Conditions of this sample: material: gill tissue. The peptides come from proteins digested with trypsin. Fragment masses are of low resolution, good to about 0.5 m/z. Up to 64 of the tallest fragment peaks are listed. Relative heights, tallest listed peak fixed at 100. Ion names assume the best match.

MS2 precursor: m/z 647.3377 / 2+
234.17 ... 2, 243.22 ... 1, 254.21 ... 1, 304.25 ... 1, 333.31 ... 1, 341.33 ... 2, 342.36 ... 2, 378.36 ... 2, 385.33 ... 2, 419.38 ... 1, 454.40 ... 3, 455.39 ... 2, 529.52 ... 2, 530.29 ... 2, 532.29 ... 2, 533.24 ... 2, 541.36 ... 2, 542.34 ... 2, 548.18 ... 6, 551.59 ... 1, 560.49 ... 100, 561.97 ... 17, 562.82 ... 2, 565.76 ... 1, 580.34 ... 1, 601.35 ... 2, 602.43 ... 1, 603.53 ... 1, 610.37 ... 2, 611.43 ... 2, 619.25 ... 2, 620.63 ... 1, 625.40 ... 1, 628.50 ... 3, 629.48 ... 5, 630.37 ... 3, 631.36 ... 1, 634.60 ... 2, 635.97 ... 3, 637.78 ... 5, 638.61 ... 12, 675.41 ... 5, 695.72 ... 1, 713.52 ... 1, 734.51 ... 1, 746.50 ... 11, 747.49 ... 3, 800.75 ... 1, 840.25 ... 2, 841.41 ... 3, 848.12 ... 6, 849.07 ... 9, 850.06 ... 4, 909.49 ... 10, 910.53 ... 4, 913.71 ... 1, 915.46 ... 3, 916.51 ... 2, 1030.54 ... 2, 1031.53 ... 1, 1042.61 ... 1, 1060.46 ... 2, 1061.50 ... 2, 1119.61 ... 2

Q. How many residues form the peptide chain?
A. Peptide length = 12 residues.

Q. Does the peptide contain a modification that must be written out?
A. No, there is none to report.

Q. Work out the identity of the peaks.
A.
ion	m/z
y6	675.41
y7 +A	746.50
y8 +Y	909.49
b5	548.18
y5-H2O	542.34
b5-H2O	530.29
y5 or y10^2+	560.49
precursor-H2O^2+	638.61
y7 iso1	747.49
y8 iso1	910.53

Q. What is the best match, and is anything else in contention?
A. SSPLYADNLVSK
Match confidence: very strong

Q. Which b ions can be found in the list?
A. b5.

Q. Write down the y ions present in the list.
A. y6, y7 and y8.

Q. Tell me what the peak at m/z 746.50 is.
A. Peak at m/z 746.50, assigned y7: the last 7 residues (ADNLVSK), charge 1+.